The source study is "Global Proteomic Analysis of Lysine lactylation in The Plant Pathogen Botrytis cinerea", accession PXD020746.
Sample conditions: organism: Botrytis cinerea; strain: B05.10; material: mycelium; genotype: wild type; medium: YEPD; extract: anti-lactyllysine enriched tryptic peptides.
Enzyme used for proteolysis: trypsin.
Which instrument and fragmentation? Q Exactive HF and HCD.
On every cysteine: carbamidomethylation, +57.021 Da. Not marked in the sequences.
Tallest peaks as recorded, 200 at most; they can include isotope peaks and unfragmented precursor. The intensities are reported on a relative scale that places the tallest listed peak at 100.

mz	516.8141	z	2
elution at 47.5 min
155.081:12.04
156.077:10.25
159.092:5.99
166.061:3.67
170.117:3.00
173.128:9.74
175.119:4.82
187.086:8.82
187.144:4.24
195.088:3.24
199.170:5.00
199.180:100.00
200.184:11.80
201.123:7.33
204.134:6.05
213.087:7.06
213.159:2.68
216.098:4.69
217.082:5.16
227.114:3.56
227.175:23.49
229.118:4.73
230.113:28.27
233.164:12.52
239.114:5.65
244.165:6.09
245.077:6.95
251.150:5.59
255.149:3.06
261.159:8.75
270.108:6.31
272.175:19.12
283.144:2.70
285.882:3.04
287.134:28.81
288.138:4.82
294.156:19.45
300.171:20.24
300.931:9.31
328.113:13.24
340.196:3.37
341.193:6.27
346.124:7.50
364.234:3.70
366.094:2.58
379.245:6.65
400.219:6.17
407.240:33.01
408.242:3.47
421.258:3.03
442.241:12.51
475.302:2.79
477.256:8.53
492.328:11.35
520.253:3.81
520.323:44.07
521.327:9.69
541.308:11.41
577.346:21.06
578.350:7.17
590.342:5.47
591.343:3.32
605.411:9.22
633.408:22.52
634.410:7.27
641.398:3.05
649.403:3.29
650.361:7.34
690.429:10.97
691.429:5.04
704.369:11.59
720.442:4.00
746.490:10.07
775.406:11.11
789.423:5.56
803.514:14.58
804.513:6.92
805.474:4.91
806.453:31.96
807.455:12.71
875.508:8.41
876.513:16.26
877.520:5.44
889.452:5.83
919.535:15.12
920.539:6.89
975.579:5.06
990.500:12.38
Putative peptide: ILGVHIIGPN
Confidence: 0.99
Molecular formula: C48H81N13O12 | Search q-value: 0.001 | Stretches of unproven order: G3-V4, P9-N10
Marked peaks: {"199.180": "a(2)", "520.323": "b(5)", "407.240": "internal LGVH", "806.453": "y(8)", "287.134": "y(3)", "230.113": "y(2)", "227.175": "b(2)", "633.408": "b(6)", "294.156": "internal GVH", "919.535": "y(9)", "803.514": "b(8)", "807.455": "y(8) iso1", "155.081": "internal GP", "200.184": "a(2) iso1", "492.328": "a(5)", "746.490": "b(7)", "521.327": "b(5) iso1", "605.411": "a(6)", "650.361": "y(6)", "634.410": "b(6) iso1", "213.087": "y(2)-NH3", "804.513": "b(8) iso1", "920.539": "y(9) iso1", "270.108": "y(3)-NH3", "400.219": "y(4)", "251.150": "internal HI", "789.423": "y(8)-NH3", "288.138": "y(3) iso1", "364.234": "internal HII", "408.242": "internal LGVH iso1", "421.258": "internal HIIG"}